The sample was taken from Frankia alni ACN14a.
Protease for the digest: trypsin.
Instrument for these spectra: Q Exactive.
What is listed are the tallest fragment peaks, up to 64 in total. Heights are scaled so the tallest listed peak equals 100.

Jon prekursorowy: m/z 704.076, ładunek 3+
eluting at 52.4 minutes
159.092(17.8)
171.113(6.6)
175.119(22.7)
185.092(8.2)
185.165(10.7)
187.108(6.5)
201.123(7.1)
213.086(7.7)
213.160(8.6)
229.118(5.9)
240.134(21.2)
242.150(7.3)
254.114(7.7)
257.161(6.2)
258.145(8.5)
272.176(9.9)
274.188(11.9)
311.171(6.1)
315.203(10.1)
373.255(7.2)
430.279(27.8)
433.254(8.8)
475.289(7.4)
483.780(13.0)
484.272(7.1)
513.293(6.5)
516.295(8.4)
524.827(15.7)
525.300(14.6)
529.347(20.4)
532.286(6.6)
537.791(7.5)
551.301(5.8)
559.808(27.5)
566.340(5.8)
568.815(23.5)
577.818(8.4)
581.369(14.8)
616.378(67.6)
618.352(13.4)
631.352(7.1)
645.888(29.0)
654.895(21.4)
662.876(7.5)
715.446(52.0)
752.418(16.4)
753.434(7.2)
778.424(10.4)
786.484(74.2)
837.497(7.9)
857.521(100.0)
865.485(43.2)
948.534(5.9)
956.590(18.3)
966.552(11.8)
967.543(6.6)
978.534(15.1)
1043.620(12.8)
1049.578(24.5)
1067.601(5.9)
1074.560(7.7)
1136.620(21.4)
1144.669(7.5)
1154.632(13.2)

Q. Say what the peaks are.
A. y1 +R = 175.119; y2 +V = 274.188; y3 +V = 373.255; y4 +G = 430.279; y5 +V = 529.347; y6 +S = 616.378; y7 +V = 715.446; y8 +A = 786.484; y9 +A = 857.521; y10 +V = 956.590; y11 +S = 1043.620; y12 +T = 1144.669; b4 = 513.293; b7 +PAA = 752.418; b8++ +I = 433.254; b9 +T = 966.552; b9++ = 483.780; b10 +T = 1067.601; b11 +S = 1154.632; b11++ = 577.818; b13++ +VA = 662.876; y2-NH3 = 257.161; b9-H2O = 948.534; b10-H2O++ = 525.300; b11-H2O = 1136.620; b11-H2O++ = 568.815; b12-H2O++ = 618.352; a2 = 272.176; int LG = 171.113; int SV = 187.108; int PAA = 240.134; int VAA = 242.150; W immonium = 159.092

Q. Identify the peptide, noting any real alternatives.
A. WLGRPAAITTSVAAVSVGVVR
Reliability: 99%
Other candidates: none in contention
Probable co-eluting peptide: ASVVALSFVAQSAR, charge 2, m/z 703.39; its peaks: b3 = 258.145; y5 = 532.286; y6 = 631.352; y7 = 778.424; y9 = 978.534; y10 = 1049.578